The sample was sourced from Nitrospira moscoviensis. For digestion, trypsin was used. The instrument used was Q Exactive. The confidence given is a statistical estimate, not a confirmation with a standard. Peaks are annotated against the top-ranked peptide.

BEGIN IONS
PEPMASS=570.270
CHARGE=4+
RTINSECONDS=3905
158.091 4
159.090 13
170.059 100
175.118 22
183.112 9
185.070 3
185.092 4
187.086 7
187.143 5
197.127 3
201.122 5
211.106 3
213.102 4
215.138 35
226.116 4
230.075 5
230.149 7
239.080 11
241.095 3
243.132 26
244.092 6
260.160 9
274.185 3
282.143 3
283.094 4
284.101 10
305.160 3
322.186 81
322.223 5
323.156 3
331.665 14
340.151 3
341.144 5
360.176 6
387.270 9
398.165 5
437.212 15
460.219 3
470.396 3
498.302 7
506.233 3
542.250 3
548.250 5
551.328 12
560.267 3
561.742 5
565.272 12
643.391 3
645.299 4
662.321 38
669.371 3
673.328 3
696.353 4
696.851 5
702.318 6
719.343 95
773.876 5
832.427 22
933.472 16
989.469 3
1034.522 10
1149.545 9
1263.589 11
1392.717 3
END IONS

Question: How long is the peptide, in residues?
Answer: 19 residues.

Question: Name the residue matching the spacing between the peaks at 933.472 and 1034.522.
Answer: The distance between the peaks is 101.050, which fits the residue mass of threonine (T), 101.048.

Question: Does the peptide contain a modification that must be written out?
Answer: No, none.

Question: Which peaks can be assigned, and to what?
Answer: 175.118 = y1 +R; 322.186 = y2 +F; 437.212 = y3 +D; 565.272 = y4 +Q; 662.321 = y5 +P; 331.665 = y5²⁺; 719.343 = y6 +G; 360.176 = y6²⁺; 832.427 = y7 +I; 933.472 = y8 +T; 1034.522 = y9 +T; 1149.545 = y10 +D; 1263.589 = y11 +N; 696.353 = y12²⁺ +K; 243.132 = b2 +LE; 158.091 = y1-NH3; 305.160 = y2-NH3; 645.299 = y5-NH3; 702.318 = y6-NH3; 215.138 = a2; 226.116 = internal PQ; 230.075 = internal ND; 230.149 = internal TK; 244.092 = internal DQ; 341.144 = internal PQD; 398.165 = internal GPQD; 159.090 = W immonium; 696.851 = y12²⁺ iso1

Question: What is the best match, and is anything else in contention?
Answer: LEWNDQTKNDTTIGPQDFR
How sure: 99%
Other contenders: none

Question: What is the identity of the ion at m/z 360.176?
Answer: The peak at m/z 360.176 comes from y6²⁺, that is, the last 6 residues (GPQDFR), charge 2+.